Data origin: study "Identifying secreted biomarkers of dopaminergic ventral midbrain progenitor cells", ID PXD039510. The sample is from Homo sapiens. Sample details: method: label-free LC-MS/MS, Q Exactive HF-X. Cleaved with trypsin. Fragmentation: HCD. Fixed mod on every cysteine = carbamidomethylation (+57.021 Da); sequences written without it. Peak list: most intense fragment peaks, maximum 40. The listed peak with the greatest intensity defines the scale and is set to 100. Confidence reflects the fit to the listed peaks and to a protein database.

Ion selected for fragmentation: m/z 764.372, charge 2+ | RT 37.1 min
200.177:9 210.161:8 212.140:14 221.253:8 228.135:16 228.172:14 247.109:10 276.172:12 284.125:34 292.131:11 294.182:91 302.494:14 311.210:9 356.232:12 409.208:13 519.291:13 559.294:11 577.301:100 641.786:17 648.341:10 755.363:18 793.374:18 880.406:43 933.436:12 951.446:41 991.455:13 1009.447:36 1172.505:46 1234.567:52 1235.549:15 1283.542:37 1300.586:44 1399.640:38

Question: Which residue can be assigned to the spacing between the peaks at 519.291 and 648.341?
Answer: The interval measures 129.050 and matches glutamate (E), residue mass 129.043.

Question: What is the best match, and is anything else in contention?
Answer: KVQYESSEPADFK
Certainty: firm
Other possibilities: nothing close

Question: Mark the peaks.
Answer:
- a2, 200.177
- b2-H2O, 210.161
- internal-VQ, 228.135
- b2, 228.172
- y2-H2O, 276.172
- internal-PAD, 284.125
- internal-QY, 292.131
- y2, 294.182
- b3, 356.232
- y3, 409.208
- b4, 519.291
- y5-H2O, 559.294
- y5, 577.301
- y11-H2O(2+), 641.786
- b5, 648.341
- precursor-H2O(2+), 755.363
- y7, 793.374
- y8, 880.406
- b8-H2O, 933.436
- b8, 951.446
- y9-H2O, 991.455
- y9, 1009.447
- y10, 1172.505
- b11, 1234.567
- y11-NH3, 1283.542
- y11, 1300.586
- y12, 1399.640

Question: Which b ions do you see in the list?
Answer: b2, b3, b4, b5, b8 and b11.

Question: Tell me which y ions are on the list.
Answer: y2, y3, y5, y7, y8, y9, y10, y11 and y12.